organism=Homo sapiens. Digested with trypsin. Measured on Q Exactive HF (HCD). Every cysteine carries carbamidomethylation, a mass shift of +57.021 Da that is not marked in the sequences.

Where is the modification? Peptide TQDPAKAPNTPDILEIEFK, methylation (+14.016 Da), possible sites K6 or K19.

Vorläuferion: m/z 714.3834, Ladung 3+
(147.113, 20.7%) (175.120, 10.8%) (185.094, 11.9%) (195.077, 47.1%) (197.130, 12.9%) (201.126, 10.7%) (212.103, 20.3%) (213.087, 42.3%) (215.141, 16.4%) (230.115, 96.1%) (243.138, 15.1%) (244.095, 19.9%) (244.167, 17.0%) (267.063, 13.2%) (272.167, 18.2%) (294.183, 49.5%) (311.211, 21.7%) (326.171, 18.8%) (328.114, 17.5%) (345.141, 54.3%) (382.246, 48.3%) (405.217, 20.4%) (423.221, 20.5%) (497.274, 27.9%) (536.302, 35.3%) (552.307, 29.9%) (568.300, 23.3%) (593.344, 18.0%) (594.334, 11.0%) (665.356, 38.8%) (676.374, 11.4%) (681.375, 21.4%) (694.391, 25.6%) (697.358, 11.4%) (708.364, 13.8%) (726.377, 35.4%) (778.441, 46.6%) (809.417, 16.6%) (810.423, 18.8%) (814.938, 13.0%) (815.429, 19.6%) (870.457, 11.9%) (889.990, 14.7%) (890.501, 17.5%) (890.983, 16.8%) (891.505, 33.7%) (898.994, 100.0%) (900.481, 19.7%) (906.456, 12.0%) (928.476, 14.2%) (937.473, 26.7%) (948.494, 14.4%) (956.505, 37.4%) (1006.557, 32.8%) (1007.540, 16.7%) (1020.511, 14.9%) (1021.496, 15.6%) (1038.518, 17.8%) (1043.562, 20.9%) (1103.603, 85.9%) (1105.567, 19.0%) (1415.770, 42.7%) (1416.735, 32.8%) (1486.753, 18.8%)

When tested against y2 at 294.183, y6 at 778.441 and y9 at 1103.603, the placement at K6 holds and the placement at K19 does not. K6 carries the modification: TQDPAK[Methyl]APNTPDILEIEFK.

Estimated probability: 85%
Annotation:
y1: 147.113
y2: 294.183
y3: 423.221
y4: 536.302
y5: 665.356
y6: 778.441
y7: 891.505
y8: 1006.557
y9: 1103.603
y9++: 552.307
y12: 1415.770
y12++: 708.364
y13: 1486.753
y14++: 814.938
y16++: 898.994
y17++: 956.505
b2: 230.115
b3: 345.141
b7: 726.377
b9: 937.473
b10: 1038.518
b11++: 568.300
y3-H2O: 405.217
y16-H2O++: 889.990
b2-H2O: 212.103
b2-NH3: 213.087
b3-NH3: 328.114
b10-H2O: 1020.511
b10-NH3: 1021.496
int QD: 244.095
int PDI: 326.171
int PAK[Methyl]A: 382.246
int PAK[Methyl]APN: 593.344